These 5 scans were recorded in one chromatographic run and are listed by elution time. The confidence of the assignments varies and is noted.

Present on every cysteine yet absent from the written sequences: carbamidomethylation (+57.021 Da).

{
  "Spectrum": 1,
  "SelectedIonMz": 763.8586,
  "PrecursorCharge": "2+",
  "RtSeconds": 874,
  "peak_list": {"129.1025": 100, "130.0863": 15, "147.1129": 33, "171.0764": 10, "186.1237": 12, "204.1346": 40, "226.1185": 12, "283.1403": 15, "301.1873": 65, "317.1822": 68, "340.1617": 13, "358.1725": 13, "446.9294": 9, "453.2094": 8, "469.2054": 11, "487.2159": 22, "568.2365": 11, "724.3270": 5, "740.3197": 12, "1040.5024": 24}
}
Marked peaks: y1-18 at 129.10 | y1-17 at 130.09 | y1 at 147.11 | internal P(ox)G at 171.08 | y2-18 at 186.12 | y2 at 204.13 | internal PGA at 226.12 | b3-18 at 283.14 | y3 at 317.18 | b4-18 at 340.16 | b4 at 358.17 | internal P(ox)GGPGA at 453.21 | b5-18 at 469.21 | b5 at 487.22 | y12 at 1040.50
Assignment: GDKGEP(ox)GGPGADGVP(ox)GK, speculative; else GDKGEPGGP(ox)GADGVP(ox)GK, speculative; else GDKGEP(ox)GGP(ox)GADGVPGK, speculative
These differ only in where the modification sits.

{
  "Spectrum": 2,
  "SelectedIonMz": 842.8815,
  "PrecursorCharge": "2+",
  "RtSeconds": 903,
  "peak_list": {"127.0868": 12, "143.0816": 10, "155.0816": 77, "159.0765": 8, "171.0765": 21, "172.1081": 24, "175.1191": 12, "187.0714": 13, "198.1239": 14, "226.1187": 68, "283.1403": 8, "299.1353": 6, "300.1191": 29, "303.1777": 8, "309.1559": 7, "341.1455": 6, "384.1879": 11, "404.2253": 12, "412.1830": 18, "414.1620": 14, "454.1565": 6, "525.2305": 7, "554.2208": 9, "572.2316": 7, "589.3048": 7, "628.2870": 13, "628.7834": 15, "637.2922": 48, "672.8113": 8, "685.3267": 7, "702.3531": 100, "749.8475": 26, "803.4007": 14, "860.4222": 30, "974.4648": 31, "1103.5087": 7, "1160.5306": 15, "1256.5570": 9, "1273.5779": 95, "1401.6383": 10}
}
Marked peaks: internal PG-28 at 127.09 | internal P(ox)G-28 at 143.08 | internal PG at 155.08 | a2 at 159.08 | internal P(ox)G at 171.08 | y1 at 175.12 | b2 at 187.07 | internal PGA at 226.12 | internal P(ox)GQ at 299.14 | internal P(ox)GE at 300.12 | y3 at 303.18 | b4 at 341.15 | a5 at 384.19 | y4 at 404.23 | b5 at 412.18 | internal P(ox)GEN at 414.16 | b6 at 525.23 | internal P(ox)GENGT at 572.23 | y6 at 589.30 | y13-18(2+) at 628.29 | y13-17(2+) at 628.78 | y13(2+) at 637.29 | y14(2+) at 672.81 | y7-17 at 685.33 | y7 at 702.35 | y16(2+) at 749.85 | y8 at 803.40 | y9 at 860.42 | y10 at 974.46 | y11 at 1103.51 | y12 at 1160.53 | y13-17 at 1256.56 | y13 at 1273.58 | y15 at 1401.64
Assignment: GEPGAP(ox)GENGTP(ox)GQTGAR, good
Modified residues: oxidation on P6 and oxidation on P12; Formula: C66H105N23O29; Monoisotopic mass: 1683.7449 Da; Error: +2.1 ppm; Backbone bonds with an ion: 14 of 17; Taxon: Homo sapiens; Order not fixed by the main ion series: G1-E2, G13-Q14, G16-A17

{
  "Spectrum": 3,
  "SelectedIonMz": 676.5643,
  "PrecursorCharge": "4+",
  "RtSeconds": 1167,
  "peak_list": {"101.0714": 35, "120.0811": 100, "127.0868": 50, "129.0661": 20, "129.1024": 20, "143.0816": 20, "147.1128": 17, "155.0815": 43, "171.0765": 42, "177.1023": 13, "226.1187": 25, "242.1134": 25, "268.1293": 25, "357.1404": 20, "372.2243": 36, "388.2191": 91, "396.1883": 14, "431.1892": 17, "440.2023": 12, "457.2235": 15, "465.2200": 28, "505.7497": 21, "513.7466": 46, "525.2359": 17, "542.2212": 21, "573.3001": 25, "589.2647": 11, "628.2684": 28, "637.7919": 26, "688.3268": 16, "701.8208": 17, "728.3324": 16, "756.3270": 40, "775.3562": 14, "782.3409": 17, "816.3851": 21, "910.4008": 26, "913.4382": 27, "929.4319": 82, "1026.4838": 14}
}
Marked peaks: a2 at 101.07 | immonium F at 120.08 | internal PG-28 at 127.09 | b2 at 129.07 | y1-18 at 129.10 | internal P(ox)G-28 at 143.08 | y1 at 147.11 | internal PG at 155.08 | internal P(ox)G at 171.08 | internal GPA at 226.12 | b3 at 242.11 | internal GPP(ox) at 268.13 | internal AP(ox)GD at 357.14 | y4 at 388.22 | internal P(ox)GPAG at 396.19 | y10(2+) at 465.22 | y11(2+) at 513.75 | internal P(ox)GADGQ at 542.22 | y6 at 573.30 | b13(2+) at 589.26 | internal P(ox)GDRGE at 628.27 | b14(2+) at 637.79 | y7 at 688.33 | b16(2+) at 701.82 | a8 at 728.33 | b8 at 756.33 | b17(2+) at 775.36 | y9 at 816.39 | b10 at 910.40 | y10 at 929.43 | y11 at 1026.48
Assignment: GAP(ox)GDRGEPGPP(ox)GPAGFAGPP(ox)GADGQP(ox)GAK, speculative

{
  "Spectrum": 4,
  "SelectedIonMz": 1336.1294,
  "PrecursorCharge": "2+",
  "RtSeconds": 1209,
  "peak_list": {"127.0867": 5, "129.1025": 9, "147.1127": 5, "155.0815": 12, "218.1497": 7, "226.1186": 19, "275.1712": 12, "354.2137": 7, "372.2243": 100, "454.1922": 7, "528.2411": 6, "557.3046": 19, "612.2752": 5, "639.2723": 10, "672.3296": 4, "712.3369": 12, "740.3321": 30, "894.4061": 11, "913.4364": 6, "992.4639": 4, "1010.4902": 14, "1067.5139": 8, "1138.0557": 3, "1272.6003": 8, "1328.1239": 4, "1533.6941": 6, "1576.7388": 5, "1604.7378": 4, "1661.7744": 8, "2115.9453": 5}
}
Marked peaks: internal PG-28 at 127.09 | y1-18 at 129.10 | y1 at 147.11 | internal PG at 155.08 | y2 at 218.15 | b3 at 226.12 | y3 at 275.17 | y4-18 at 354.21 | y4 at 372.22 | internal PP(ox)GAD at 454.19 | y6 at 557.30 | internal PGDRGE at 612.28 | y7 at 672.33 | a8 at 712.34 | b8 at 740.33 | b10 at 894.41 | y10 at 913.44 | y11 at 1010.49 | y12 at 1067.51 | b17 at 1533.69 | b18 at 1604.74 | b19 at 1661.77
Assignment: GAPGDRGEPGPP(ox)GPAGFAGPP(ox)GADGQPGAK, speculative

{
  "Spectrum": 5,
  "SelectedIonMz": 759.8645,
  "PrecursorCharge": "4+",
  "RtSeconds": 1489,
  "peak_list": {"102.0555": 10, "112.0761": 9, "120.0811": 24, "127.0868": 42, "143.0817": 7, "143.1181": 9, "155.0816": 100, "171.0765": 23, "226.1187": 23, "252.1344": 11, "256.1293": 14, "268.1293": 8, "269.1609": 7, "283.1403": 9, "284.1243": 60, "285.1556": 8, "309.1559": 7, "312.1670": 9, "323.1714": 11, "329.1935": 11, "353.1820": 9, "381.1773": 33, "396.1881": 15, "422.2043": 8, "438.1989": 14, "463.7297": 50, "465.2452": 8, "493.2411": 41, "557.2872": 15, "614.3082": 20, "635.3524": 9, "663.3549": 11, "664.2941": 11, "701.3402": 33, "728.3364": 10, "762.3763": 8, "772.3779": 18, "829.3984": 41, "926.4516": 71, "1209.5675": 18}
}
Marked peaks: immonium E at 102.06 | immonium F at 120.08 | internal GP-28 at 127.09 | internal P(ox)G-28 at 143.08 | a2 at 143.12 | internal GP at 155.08 | internal P(ox)G at 171.08 | internal PQ at 226.12 | internal GPP at 252.13 | internal P(ox)GP at 268.13 | internal GPQ at 283.14 | internal GEP at 284.12 | internal GPPG at 309.16 | y3-17 at 312.17 | b4-18 at 323.17 | y3 at 329.19 | internal PGEP at 381.18 | internal QGPP(ox) at 396.19 | internal P(ox)GPPG at 422.20 | internal PGEPG at 438.20 | y10(2+) at 463.73 | internal P(ox)GPPGA at 493.24 | y5 at 557.29 | y6 at 614.31 | y7 at 701.34 | y8 at 772.38 | y9 at 829.40 | y10 at 926.45 | y13 at 1209.57
Assignment: GLP(ox)GPPGAPGPQGFQGPP(ox)GEPGEPGASGPMGPR, speculative; else GLP(ox)GPPGAP(ox)GPQGFQGPPGEPGEPGASGPMGPR, speculative
These differ only in where the modification sits.

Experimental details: The origin of the sample is Homo sapiens. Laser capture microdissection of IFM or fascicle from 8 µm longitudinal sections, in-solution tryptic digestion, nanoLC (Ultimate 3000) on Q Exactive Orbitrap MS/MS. Conditions of this sample: material: anterior tibialis tendon; extract: fascicle (laser capture). The proteins underwent trypsin digestion. The measurements were made on Q Exactive.